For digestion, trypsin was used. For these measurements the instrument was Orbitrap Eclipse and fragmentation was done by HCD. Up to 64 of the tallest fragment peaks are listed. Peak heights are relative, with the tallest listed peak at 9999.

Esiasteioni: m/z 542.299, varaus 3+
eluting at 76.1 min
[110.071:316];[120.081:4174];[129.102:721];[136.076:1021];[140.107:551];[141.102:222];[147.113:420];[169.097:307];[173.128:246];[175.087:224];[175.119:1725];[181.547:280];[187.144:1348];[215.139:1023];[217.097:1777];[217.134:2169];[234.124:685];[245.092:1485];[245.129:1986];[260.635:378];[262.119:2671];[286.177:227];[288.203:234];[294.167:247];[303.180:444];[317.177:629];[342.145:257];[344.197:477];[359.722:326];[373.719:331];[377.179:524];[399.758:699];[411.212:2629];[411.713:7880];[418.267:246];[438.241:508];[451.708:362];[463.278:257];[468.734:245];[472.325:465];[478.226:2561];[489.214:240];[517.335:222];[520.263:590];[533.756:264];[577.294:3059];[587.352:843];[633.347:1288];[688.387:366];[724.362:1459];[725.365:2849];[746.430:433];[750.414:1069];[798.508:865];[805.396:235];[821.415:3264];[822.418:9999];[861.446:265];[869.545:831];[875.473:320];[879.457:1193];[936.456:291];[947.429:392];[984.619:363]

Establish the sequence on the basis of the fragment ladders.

The 3+ precursor at m/z 542.299 corresponds to a neutral mass of 1623.875 Da.

y series (read from the C-terminus; start 19.018, water plus a proton):
y1 175.119: +156.101 = R
y2 288.203: +113.084 = L/I
y? 472.325: +184.122 = maybe A + L/I; order not shown
y? 587.352: +115.027 = D
y? 750.414: +163.062 = Y
y? 879.457: +129.043 = E
The last y ion falls 745.43 short of MH+, which corresponds to a stretch that the mass alone does not identify

The b series is read from the N-terminus and starts from a proton (1.007):
b2 294.167: +293.160 = maybe H + R; order not shown
b4 520.263: +226.096 = maybe E + P; order not shown
b5 633.347: +113.084 = L/I
b6 746.430: +113.083 = L/I
b7 875.473: +129.043 = E

So far the sequence reads [293.160 Da][226.096 Da]LLEYD[184.122 Da]LR, with masses in place of the unread parts. Read L as L or I.

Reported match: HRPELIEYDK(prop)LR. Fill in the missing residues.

Gap 293.160 -> HR (293.160)
Gap 226.096 -> PE (226.095)
Gap 184.122 -> K(prop) (184.121)
Peptide mass: 1623.873 Da (calculated).

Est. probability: 90%
Peak assignments: 175.119 = y1 +R, 288.203 = y2 +L, 472.325 = y3 +K(prop), 587.352 = y4 +D, 750.414 = y5 +Y, 879.457 = y6 +E, 294.167 = b2 +HR, 520.263 = b4 +PE, 260.635 = b4²⁺, 633.347 = b5 +L, 317.177 = b5²⁺, 746.430 = b6 +I, 373.719 = b6²⁺, 875.473 = b7 +E, 438.241 = b7²⁺, 861.446 = y6-H2O, 110.071 = imm H, 136.076 = imm Y